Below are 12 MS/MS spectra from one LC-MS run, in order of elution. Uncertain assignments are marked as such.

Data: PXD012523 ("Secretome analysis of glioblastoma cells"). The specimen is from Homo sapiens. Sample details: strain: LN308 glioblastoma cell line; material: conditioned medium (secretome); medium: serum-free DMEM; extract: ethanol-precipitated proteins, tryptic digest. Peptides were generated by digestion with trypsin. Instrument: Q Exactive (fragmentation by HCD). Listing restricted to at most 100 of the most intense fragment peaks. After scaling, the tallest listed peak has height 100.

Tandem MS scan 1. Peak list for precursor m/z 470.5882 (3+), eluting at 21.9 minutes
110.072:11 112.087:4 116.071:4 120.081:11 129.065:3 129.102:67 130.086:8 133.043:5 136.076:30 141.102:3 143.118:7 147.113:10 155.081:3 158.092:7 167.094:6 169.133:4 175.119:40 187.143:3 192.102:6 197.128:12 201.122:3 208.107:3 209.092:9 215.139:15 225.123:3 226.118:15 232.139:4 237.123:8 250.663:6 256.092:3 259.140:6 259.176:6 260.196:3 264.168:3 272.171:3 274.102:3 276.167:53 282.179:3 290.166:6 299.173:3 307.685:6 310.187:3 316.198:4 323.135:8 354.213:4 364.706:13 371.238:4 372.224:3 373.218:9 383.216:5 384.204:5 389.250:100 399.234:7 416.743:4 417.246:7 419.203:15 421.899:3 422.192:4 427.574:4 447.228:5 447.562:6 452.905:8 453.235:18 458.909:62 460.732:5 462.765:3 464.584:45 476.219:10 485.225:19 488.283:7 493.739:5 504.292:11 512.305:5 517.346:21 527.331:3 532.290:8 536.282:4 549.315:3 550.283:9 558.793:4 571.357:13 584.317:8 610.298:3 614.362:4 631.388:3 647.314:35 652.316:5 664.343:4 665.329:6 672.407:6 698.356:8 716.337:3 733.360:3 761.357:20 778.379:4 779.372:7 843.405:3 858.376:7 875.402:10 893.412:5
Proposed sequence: ELH[Carbamidomethyl]LDNNKLTR (confidence 0.70) or another sequence or form (confidence 0.30)
Neutral mass: 1408.743 Da
Peak labels:
175.119: y1
276.167: y2
389.250: y3
517.346: y4
259.176: y4++
631.388: y5
316.198: y5++
373.218: y6++
584.317: y9++
427.574: y10+++
665.329: b5
779.372: b6
893.412: b7
158.092: y1-NH3
259.140: y2-NH3
371.238: y3-H2O
372.224: y3-NH3
250.663: y4-NH3++
614.362: y5-NH3
307.685: y5-NH3++
364.706: y6-NH3++
225.123: b2-H2O
419.203: b3-H2O
532.290: b4-H2O
647.314: b5-H2O
761.357: b6-H2O
875.402: b7-H2O
558.793: b9-H2O++
215.139: a2
464.584: p-H2O+++
536.282: internal LH[Carbamidomethyl]LD
110.072: immonium H
112.087: immonium R-NH3

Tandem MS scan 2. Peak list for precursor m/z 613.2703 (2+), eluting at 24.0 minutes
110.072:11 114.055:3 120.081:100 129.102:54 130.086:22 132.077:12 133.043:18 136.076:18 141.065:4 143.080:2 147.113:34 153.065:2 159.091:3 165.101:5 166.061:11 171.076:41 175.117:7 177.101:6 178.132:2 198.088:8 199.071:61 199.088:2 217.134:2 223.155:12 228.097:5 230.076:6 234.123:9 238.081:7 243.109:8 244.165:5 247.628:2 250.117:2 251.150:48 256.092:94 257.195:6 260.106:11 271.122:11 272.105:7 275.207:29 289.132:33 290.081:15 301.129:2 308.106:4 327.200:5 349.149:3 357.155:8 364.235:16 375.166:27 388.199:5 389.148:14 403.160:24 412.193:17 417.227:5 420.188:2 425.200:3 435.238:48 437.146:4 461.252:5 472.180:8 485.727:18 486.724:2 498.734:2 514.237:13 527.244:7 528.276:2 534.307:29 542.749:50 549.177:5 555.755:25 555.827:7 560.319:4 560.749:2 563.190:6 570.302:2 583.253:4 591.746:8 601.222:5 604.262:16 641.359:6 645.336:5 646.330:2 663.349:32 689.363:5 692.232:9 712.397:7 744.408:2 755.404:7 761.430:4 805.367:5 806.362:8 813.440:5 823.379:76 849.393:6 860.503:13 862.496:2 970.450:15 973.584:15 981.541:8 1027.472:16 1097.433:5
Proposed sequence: [Delta:H(2)C(2)]-DGGFC[Carbamidomethyl]EVC[Carbamidomethyl]KK (confidence 0.90)
PTMs: an acetaldehyde adduct on the N-terminus, carbamidomethylation on C5 and carbamidomethylation on C8
Mass error: -0.6 ppm
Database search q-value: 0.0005
Neutral mass: 1224.526 Da
Peak labels:
147.113: y1
275.207: y2
435.238: y3
534.307: y4
663.349: y5
823.379: y6
412.193: y6++
970.450: y7
485.727: y7++
1027.472: y8
514.237: y8++
542.749: y9++
199.071: b2
256.092: b3
403.160: b4
563.190: b5
692.232: b6
129.102: y1-H2O
130.086: y1-NH3
257.195: y2-H2O
417.227: y3-H2O
645.336: y5-H2O
805.367: y6-H2O
238.081: b3-H2O
114.055: a1
171.076: a2
228.097: a3
375.166: a4
604.262: p-H2O++
260.106: internal VC[Carbamidomethyl]
289.132: internal C[Carbamidomethyl]K
290.081: internal C[Carbamidomethyl]E
308.106: internal FC[Carbamidomethyl]
388.199: internal VC[Carbamidomethyl]K
389.148: internal C[Carbamidomethyl]EV
437.146: internal FC[Carbamidomethyl]E
549.177: internal C[Carbamidomethyl]EVC[Carbamidomethyl]
120.081: immonium F
133.043: immonium C(cam)

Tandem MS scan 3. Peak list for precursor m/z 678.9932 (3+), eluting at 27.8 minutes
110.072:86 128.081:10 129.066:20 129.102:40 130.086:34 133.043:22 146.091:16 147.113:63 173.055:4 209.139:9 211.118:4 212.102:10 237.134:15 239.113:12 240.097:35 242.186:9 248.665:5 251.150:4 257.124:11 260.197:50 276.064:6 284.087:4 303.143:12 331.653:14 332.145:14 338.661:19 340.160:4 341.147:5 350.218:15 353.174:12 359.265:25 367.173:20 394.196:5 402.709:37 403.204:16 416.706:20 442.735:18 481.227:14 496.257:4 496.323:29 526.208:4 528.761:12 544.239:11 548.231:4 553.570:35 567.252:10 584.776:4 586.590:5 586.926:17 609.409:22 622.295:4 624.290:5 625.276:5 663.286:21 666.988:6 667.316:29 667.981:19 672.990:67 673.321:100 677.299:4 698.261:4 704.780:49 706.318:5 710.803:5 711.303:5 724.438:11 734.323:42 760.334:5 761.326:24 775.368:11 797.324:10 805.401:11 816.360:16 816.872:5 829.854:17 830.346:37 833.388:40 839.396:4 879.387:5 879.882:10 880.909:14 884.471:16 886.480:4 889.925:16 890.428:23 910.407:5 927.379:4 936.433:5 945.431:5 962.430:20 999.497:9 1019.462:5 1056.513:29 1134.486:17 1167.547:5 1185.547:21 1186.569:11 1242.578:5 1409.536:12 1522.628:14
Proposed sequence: QQTQH[Carbamidomethyl]AVEGDC[Carbamidomethyl]DIHVLK (confidence 0.75) or another sequence or form (confidence 0.25)
Neutral mass: 2033.958 Da
Peak labels:
147.113: y1
260.197: y2
359.265: y3
496.323: y4
248.665: y4++
609.409: y5
724.438: y6
884.471: y7
442.735: y7++
999.497: y8
1056.513: y9
528.761: y9++
1185.547: y10
775.368: y13++
839.396: y14++
889.925: y15++
257.124: b2
129.102: y1-H2O
130.086: y1-NH3
242.186: y2-H2O
1167.547: y10-H2O
239.113: b2-H2O
240.097: b2-NH3
340.160: b3-H2O
341.147: b3-NH3
663.286: b5-NH3
331.653: b5-H2O++
332.145: b5-NH3++
734.323: b6-NH3
367.173: b6-H2O++
833.388: b7-NH3
416.706: b7-H2O++
962.430: b8-NH3
481.227: b8-H2O++
1019.462: b9-NH3
1134.486: b10-NH3
567.252: b10-H2O++
1409.536: b12-NH3
704.780: b12-H2O++
1522.628: b13-NH3
761.326: b13-H2O++
829.854: b14-H2O++
830.346: b14-NH3++
879.387: b15-H2O++
879.882: b15-NH3++
672.990: p-H2O+++
673.321: p-NH3+++
173.055: internal GD
209.139: internal HV-CO
237.134: internal HV
251.150: internal IH
276.064: internal DC[Carbamidomethyl]
350.218: internal IHV
526.208: internal C[Carbamidomethyl]DIH
110.072: immonium H
133.043: immonium C(cam)
890.428: y15++ isotope

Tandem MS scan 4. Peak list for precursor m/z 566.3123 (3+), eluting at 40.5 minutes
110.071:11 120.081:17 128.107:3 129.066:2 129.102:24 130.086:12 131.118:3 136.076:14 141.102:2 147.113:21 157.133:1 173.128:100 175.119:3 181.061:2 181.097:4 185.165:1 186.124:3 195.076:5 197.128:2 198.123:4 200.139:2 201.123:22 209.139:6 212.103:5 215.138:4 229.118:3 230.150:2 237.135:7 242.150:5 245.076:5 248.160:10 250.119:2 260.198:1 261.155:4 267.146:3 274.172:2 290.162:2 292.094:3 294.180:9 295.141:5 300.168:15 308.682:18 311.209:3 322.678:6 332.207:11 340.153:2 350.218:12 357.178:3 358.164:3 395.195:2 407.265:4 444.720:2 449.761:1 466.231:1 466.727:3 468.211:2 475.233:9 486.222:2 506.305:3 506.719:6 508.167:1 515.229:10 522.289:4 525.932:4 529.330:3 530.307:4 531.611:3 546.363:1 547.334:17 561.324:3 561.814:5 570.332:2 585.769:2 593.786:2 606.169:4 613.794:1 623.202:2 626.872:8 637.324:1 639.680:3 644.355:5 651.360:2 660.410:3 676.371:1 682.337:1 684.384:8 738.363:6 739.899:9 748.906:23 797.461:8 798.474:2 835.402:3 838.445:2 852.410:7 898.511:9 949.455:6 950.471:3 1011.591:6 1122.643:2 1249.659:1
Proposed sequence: SLEDLQLTHNK[Carbamidomethyl]ITK (confidence 0.70) or another sequence or form (confidence 0.30)
Neutral mass: 1695.915 Da
Peak labels:
147.113: y1
248.160: y2
546.363: y4
660.410: y5
797.461: y6
898.511: y7
449.761: y7++
1011.591: y8
506.305: y8++
570.332: y9++
626.872: y10++
684.384: y11++
748.906: y12++
201.123: b2
129.102: y1-H2O
130.086: y1-NH3
230.150: y2-H2O
529.330: y4-NH3
561.324: y9-H2O++
561.814: y9-NH3++
739.899: y12-H2O++
173.128: a2
197.128: internal LT-H2O
215.138: internal LT
229.118: internal DL
242.150: internal LQ
245.076: internal ED
300.168: internal NK[Carbamidomethyl]
357.178: internal DLQ
486.222: internal EDLQ
110.071: immonium H

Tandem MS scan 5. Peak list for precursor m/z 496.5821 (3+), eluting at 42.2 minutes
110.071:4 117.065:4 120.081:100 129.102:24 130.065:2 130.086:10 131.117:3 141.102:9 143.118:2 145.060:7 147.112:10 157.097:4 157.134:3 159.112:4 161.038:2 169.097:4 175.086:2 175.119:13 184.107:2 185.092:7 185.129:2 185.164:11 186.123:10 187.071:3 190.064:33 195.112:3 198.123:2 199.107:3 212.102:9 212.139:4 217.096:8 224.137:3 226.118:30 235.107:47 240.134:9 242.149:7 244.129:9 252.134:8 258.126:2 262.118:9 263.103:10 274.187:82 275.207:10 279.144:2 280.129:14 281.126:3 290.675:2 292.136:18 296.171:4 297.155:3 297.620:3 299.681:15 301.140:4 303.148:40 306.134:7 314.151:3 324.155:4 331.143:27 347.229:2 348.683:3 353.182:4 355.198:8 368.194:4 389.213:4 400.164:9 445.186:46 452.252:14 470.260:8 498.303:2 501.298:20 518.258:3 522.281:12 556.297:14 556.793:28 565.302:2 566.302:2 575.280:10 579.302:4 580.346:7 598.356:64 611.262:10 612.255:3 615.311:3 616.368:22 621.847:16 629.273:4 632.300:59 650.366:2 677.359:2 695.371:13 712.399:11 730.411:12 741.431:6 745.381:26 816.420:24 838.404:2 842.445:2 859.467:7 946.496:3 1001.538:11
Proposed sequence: [Carbamidomethyl]-C[Carbamidomethyl]LNPSFNPPEKK (confidence 0.70) or another sequence or form (confidence 0.30)
Neutral mass: 1486.724 Da
Peak labels:
147.112: y1
275.207: y2
501.298: y4
598.356: y5
299.681: y5++
712.399: y6
859.467: y7
946.496: y8
522.281: y9++
579.302: y10++
331.143: b2
445.186: b3
629.273: b5
129.102: y1-H2O
130.086: y1-NH3
242.149: y4-H2O++
580.346: y5-H2O
290.675: y5-H2O++
695.371: y6-NH3
842.445: y7-NH3
611.262: b5-H2O
190.064: a1
303.148: a2
324.155: internal PPE
355.198: internal PEK
452.252: internal PPEK
120.081: immonium F

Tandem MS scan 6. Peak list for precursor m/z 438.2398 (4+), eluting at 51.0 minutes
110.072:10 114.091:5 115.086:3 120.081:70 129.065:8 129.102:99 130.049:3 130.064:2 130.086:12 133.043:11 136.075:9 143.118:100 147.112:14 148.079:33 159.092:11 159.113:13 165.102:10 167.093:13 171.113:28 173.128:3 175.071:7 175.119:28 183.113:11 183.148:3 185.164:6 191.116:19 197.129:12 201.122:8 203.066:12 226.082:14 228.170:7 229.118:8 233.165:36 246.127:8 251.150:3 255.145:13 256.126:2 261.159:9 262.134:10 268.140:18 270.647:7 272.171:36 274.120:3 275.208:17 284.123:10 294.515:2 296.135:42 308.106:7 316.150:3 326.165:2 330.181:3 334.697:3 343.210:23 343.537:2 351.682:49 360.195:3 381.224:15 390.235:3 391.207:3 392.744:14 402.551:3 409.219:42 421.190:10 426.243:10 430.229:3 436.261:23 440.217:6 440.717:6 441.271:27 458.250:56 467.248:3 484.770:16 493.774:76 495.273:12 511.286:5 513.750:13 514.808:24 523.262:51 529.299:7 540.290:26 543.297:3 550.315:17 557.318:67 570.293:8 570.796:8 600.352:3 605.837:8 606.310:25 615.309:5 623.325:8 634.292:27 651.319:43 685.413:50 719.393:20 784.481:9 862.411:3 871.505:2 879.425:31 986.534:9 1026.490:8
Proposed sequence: H[Carbamidomethyl]TLNQIDSVKVWPR (confidence 0.50) or [Carbamidomethyl]-HTLNQIDSVKVWPR (confidence 0.20) or another sequence or form (confidence 0.30)
Neutral mass: 1748.930 Da
Peak labels, taking the likeliest candidate:
175.119: y1
272.171: y2
458.250: y3
557.318: y4
685.413: y5
343.210: y5++
784.481: y6
392.744: y6++
871.505: y7
436.261: y7++
986.534: y8
493.774: y8++
550.315: y9++
296.135: b2
409.219: b3
523.262: b4
262.134: b4++
651.319: b5
326.165: b5++
879.425: b7
440.217: b7++
255.145: y2-NH3
540.290: y4-NH3
270.647: y4-NH3++
334.697: y5-NH3++
484.770: y8-H2O++
605.837: y10-NH3++
719.393: y12-NH3++
391.207: b3-H2O
634.292: b5-NH3
862.411: b7-NH3
167.093: a1
268.140: a2
381.224: a3
623.325: a5
175.071: internal DS-CO
201.122: internal ID-CO
203.066: internal DS
228.170: internal VK
229.118: internal ID
316.150: internal IDS
430.229: internal DSVK
110.072: immonium H
159.092: immonium W
440.717: b7++ isotope

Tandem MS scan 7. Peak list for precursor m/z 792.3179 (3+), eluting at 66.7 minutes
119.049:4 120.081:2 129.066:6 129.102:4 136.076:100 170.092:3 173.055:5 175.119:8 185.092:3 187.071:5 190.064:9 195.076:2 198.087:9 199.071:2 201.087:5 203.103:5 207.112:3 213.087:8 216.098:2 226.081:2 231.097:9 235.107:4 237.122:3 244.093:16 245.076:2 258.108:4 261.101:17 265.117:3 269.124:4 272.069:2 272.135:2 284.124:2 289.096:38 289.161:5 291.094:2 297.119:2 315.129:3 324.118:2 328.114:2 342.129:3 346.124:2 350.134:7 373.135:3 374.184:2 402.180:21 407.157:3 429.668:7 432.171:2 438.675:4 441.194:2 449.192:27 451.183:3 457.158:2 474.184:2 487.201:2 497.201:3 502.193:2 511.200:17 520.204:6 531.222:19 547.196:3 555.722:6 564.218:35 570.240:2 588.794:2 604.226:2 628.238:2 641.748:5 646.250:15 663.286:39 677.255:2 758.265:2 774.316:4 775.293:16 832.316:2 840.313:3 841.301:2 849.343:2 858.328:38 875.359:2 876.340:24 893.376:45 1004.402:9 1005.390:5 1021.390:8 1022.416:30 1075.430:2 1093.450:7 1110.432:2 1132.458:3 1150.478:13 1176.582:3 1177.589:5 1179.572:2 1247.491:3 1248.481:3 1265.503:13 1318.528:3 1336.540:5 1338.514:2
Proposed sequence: [Carbamidomethyl]-C[Carbamidomethyl]ALEDETYADGAETEVDC[Carbamidomethyl]NR (confidence 0.70) or another sequence or form (confidence 0.30)
Neutral mass: 2373.932 Da
Peak labels:
175.119: y1
289.161: y2
449.192: y3
564.218: y4
663.286: y5
893.376: y7
1022.416: y8
1093.450: y9
1150.478: y10
1265.503: y11
1336.540: y12
289.096: b2
402.180: b3
531.222: b4
646.250: b5
775.293: b6
876.340: b7
1110.432: b9
272.135: y2-NH3
547.196: y4-NH3
774.316: y6-H2O
875.359: y7-H2O
438.675: y7-NH3++
1004.402: y8-H2O
1005.390: y8-NH3
1132.458: y10-H2O
1247.491: y11-H2O
1248.481: y11-NH3
1318.528: y12-H2O
628.238: b5-H2O
858.328: b7-H2O
1021.390: b8-H2O
190.064: a1
261.101: a2
374.184: a3
129.066: internal GA
173.055: internal DG
187.071: internal AD
201.087: internal AE
203.103: internal ET-CO
207.112: internal YA-CO
213.087: internal ET-H2O
231.097: internal ET
235.107: internal YA
237.122: internal TY-CO
244.093: internal ADG
245.076: internal ED
258.108: internal GAE
265.117: internal TY
315.129: internal ADGA
328.114: internal DET-H2O
346.124: internal DET
350.134: internal YAD
373.135: internal DGAE
407.157: internal YADG
451.183: internal TYAD
487.201: internal LEDE
136.076: immonium Y

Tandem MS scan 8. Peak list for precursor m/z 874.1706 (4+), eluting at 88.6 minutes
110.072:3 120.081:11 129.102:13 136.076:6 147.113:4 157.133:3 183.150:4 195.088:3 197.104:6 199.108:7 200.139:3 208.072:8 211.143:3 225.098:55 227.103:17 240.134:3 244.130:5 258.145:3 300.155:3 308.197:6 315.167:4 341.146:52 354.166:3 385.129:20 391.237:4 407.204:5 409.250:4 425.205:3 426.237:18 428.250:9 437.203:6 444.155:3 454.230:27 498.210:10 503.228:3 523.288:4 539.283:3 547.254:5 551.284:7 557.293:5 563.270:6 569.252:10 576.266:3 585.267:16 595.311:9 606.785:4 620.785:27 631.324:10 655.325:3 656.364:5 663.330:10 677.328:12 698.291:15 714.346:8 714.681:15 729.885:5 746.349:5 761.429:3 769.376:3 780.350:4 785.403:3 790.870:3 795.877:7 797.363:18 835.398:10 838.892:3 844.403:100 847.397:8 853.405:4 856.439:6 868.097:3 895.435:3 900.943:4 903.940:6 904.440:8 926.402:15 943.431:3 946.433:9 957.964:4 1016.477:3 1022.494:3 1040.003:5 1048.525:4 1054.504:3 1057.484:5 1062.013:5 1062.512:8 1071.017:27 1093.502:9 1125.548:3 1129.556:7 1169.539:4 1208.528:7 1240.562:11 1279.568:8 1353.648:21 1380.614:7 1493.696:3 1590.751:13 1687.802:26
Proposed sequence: SHC[Carbamidomethyl]IAEVEKDAIPENLPPLTADFAEDKD[Dehydrated]VC[Carbamidomethyl]K (confidence 0.85) or another sequence or form (confidence 0.15)
PTMs: carbamidomethylation on C3, dehydration on D28 and carbamidomethylation on C30
Mass error: -0.2 ppm
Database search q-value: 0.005
Neutral mass: 3492.653 Da
Peak labels:
147.113: y1
503.228: y4
631.324: y5
746.349: y6
946.433: y8
1093.502: y9
547.254: y9++
1208.528: y10
1279.568: y11
1380.614: y12
1493.696: y13
1590.751: y14
795.877: y14++
1687.802: y15
844.403: y15++
563.270: y15+++
900.943: y16++
957.964: y17++
1022.494: y18++
1071.017: y19++
714.346: y19+++
225.098: b2
385.129: b3
498.210: b4
569.252: b5
698.291: b6
797.363: b7
926.402: b8
1054.504: b9
1169.539: b10
585.267: b10++
1240.562: b11
620.785: b11++
1353.648: b12
677.328: b12++
847.397: b15++
903.940: b16++
129.102: y1-H2O
835.398: y15-H2O++
1062.013: y19-H2O++
1062.512: y19-NH3++
576.266: b10-H2O++
838.892: b15-NH3++
895.435: b16-NH3++
1048.525: b19-H2O++
197.104: a2
183.150: internal IP-CO
199.108: internal PE-CO
211.143: internal IP
227.103: internal PE
240.134: internal EK-H2O
244.130: internal KD
258.145: internal EK
300.155: internal AEV
308.197: internal LPP
315.167: internal KDA
341.146: internal PEN
428.250: internal KDAI
454.230: internal IPEN
551.284: internal PENLP
595.311: internal PPLTAD
110.072: immonium H
120.081: immonium F
714.681: y19+++ isotope
904.440: b16++ isotope

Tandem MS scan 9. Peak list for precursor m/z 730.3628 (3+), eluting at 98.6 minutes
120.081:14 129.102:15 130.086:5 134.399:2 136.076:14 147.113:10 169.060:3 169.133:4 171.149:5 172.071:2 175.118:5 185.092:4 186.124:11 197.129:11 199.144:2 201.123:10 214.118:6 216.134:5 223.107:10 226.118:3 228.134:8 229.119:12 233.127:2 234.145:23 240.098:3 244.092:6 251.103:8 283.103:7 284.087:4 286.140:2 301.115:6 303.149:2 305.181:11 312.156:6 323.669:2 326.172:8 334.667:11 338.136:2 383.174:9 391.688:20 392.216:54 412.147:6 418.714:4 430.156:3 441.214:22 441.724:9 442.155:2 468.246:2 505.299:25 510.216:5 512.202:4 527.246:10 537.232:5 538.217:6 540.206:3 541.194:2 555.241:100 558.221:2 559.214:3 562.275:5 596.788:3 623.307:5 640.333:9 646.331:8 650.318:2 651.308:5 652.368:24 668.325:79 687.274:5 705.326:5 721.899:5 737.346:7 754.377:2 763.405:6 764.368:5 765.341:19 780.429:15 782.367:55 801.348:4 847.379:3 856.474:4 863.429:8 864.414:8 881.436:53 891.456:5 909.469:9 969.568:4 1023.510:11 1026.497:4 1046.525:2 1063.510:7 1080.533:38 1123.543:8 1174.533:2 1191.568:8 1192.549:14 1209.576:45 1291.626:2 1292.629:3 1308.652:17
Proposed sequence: [Delta:H(2)C(2)]-LGEDNINVVEGNEQFISASK (confidence 0.35) or another sequence or form (confidence 0.65)
Neutral mass: 2188.067 Da
Peak labels:
147.113: y1
234.145: y2
305.181: y3
392.216: y4
505.299: y5
652.368: y6
780.429: y7
909.469: y8
1023.510: y9
1080.533: y10
1209.576: y11
1308.652: y12
197.129: b2
326.172: b3
555.241: b5
668.325: b6
782.367: b7
881.436: b8
129.102: y1-H2O
130.086: y1-NH3
216.134: y2-H2O
763.405: y7-NH3
891.456: y8-H2O
1063.510: y10-NH3
1191.568: y11-H2O
1192.549: y11-NH3
1291.626: y12-NH3
537.232: b5-H2O
538.217: b5-NH3
650.318: b6-H2O
765.341: b7-NH3
863.429: b8-H2O
864.414: b8-NH3
169.133: a2
527.246: a5
640.333: a6
754.377: a7
171.149: internal VV-CO
172.071: internal GN
186.124: internal NV-CO
199.144: internal VV
201.123: internal IS
214.118: internal NV
228.134: internal NI
229.119: internal VE
244.092: internal NE
283.103: internal EGN-H2O
286.140: internal VEG
301.115: internal EGN
430.156: internal EGNE
120.081: immonium F
1292.629: y12-NH3 isotope

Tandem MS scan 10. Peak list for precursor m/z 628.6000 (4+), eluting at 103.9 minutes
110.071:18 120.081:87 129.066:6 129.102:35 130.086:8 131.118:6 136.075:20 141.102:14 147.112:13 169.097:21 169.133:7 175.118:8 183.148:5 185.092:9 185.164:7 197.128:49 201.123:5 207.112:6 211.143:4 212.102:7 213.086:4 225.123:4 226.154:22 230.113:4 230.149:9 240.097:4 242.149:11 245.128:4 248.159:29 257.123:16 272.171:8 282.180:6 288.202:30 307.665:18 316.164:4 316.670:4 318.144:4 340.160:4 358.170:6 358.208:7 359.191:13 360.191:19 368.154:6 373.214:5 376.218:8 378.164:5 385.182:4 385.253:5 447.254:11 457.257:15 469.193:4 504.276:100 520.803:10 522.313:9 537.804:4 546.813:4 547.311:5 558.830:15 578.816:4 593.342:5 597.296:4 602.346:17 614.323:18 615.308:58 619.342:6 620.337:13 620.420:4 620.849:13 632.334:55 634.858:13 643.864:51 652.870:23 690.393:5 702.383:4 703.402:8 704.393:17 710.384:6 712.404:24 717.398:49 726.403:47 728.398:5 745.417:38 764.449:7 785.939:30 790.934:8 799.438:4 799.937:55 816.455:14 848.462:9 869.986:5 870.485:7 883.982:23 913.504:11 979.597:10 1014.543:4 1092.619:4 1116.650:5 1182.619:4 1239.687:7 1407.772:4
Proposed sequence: [Delta:H(2)C(2)]-IGYPKPALLHSTFFPALQGAQTK (confidence 0.85) or another sequence or form (confidence 0.15)
PTMs: an acetaldehyde adduct on the N-terminus
Mass error: +0.9 ppm
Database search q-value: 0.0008
Neutral mass: 2510.371 Da
Peak labels:
147.112: y1
248.159: y2
376.218: y3
447.254: y4
504.276: y5
632.334: y6
316.670: y6++
745.417: y7
373.214: y7++
816.455: y8
913.504: y9
457.257: y9++
197.128: b2
360.191: b3
979.597: b9
1116.650: b10
558.830: b10++
602.346: b11++
652.870: b12++
726.403: b13++
799.937: b14++
848.462: b15++
883.982: b16++
129.102: y1-H2O
130.086: y1-NH3
230.149: y2-H2O
358.208: y3-H2O
359.191: y3-NH3
614.323: y6-H2O
615.308: y6-NH3
307.665: y6-H2O++
728.398: y7-NH3
593.342: b11-H2O++
643.864: b12-H2O++
717.398: b13-H2O++
790.934: b14-H2O++
169.133: a2
129.066: internal GA
141.102: internal PA-CO
169.097: internal PA
212.102: internal QT-H2O
226.154: internal PK
230.113: internal QT
242.149: internal LQ
245.128: internal FP
257.123: internal QGA
282.180: internal PAL
316.164: internal FPA
318.144: internal GYP
358.170: internal GAQT
385.182: internal QGAQ
110.071: immonium H
120.081: immonium F
136.075: immonium Y

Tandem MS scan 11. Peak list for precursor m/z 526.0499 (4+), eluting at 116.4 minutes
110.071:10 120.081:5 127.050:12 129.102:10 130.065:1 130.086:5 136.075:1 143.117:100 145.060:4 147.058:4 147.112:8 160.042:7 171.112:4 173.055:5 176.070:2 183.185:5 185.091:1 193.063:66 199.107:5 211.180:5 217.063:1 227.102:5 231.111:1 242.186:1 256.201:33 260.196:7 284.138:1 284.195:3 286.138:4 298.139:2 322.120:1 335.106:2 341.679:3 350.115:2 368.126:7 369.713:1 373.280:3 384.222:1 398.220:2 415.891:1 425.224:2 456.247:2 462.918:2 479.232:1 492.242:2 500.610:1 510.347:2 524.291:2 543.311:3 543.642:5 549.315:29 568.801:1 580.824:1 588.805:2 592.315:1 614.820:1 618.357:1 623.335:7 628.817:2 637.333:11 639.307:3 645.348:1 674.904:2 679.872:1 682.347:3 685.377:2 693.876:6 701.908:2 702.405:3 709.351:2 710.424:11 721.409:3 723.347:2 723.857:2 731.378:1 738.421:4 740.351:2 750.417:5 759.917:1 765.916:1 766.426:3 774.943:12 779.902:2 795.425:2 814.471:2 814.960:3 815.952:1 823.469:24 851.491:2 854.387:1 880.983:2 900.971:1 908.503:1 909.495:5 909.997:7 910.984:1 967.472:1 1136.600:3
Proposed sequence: [Carbamidomethyl]-ILGDPEALRDLLNNHILK (confidence 0.85) or another sequence or form (confidence 0.15)
PTMs: carbamidomethylation on the N-terminus
Mass error: +0.6 ppm
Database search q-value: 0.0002
Neutral mass: 2100.170 Da
Peak labels:
147.112: y1
260.196: y2
373.280: y3
738.421: y6
369.713: y6++
618.357: y10++
674.904: y11++
710.424: y12++
774.943: y13++
823.469: y14++
549.315: y14+++
880.983: y15++
909.495: y16++
171.112: b1
284.195: b2
456.247: b4
129.102: y1-H2O
130.086: y1-NH3
242.186: y2-H2O
701.908: y12-NH3++
766.426: y13-NH3++
814.471: y14-H2O++
814.960: y14-NH3++
143.117: a1
256.201: a2
145.060: internal GD-CO
173.055: internal GD
199.107: internal PE-CO
227.102: internal PE
286.138: internal LGD
298.139: internal PEA
479.232: internal LNNH
682.347: internal PEALRD
110.071: immonium H
702.405: y12-NH3++ isotope
909.997: y16++ isotope

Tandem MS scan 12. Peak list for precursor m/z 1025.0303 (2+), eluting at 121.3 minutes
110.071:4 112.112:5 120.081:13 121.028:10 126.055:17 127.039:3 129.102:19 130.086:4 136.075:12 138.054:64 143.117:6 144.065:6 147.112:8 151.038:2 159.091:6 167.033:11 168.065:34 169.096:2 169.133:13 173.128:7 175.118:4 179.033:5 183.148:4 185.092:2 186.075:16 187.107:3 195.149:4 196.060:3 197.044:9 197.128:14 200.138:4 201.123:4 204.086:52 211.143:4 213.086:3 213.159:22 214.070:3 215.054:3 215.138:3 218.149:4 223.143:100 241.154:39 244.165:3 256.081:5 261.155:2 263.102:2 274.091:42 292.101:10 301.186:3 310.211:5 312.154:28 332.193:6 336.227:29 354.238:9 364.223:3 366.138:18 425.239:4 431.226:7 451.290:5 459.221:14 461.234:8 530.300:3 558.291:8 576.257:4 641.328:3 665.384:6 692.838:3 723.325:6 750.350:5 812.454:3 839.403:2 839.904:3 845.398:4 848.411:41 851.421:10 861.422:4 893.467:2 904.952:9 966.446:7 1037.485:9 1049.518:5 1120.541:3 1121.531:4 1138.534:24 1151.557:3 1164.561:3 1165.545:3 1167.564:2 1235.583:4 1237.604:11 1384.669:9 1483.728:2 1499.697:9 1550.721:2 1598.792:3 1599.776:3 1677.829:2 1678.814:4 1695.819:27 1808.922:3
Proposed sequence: [Delta:H(2)C(2)]-ITLPVDFVTADKFDENAK (confidence 0.85) or another sequence or form (confidence 0.15)
PTMs: an acetaldehyde adduct on the N-terminus
Mass error: -0.3 ppm
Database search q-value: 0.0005
Neutral mass: 2048.046 Da
Peak labels:
147.112: y1
218.149: y2
332.193: y3
461.234: y4
576.257: y5
723.325: y6
851.421: y7
966.446: y8
1037.485: y9
1138.534: y10
1237.604: y11
1384.669: y12
692.838: y12++
1499.697: y13
750.350: y13++
1695.819: y15
848.411: y15++
904.952: y16++
241.154: b2
354.238: b3
451.290: b4
665.384: b6
812.454: b7
129.102: y1-H2O
130.086: y1-NH3
200.138: y2-H2O
201.123: y2-NH3
839.403: y15-H2O++
839.904: y15-NH3++
223.143: b2-H2O
336.227: b3-H2O
112.112: a1
213.159: a2
169.133: internal PV-CO
183.148: internal LP-CO
197.128: internal PV
211.143: internal LP
215.138: internal TL
263.102: internal DF
310.211: internal LPV
312.154: internal PVD
425.239: internal LPVD
459.221: internal PVDF
558.291: internal PVDFV
120.081: immonium F